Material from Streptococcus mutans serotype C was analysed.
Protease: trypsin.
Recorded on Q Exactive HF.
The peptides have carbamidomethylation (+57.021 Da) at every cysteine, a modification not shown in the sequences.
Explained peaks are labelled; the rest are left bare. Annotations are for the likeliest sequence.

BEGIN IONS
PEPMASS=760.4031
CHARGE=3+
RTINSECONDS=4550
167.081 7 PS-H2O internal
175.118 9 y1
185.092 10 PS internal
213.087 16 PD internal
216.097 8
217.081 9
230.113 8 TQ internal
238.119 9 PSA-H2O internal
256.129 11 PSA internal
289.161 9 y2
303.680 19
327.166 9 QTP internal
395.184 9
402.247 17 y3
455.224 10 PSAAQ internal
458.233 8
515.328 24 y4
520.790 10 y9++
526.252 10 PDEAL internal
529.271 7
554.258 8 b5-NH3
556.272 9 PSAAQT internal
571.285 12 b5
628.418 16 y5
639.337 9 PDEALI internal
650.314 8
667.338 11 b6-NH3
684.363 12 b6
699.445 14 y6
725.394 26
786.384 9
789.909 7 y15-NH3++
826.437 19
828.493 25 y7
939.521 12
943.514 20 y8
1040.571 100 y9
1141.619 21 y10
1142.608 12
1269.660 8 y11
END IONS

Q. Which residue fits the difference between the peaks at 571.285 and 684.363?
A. The difference is 113.078, which corresponds to leucine or isoleucine (L/I), residue mass 113.084.

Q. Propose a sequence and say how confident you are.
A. LTQNNLPSAAQTPDEALIINR
Assignment confidence: 99%
Likely co-fragmented peptide: QFHPYIQTDYSESQMELITPVAHSSK/4 at m/z 759.87, with y4 458.233, y5 529.271, y7 725.394, y8 826.437, y9 939.521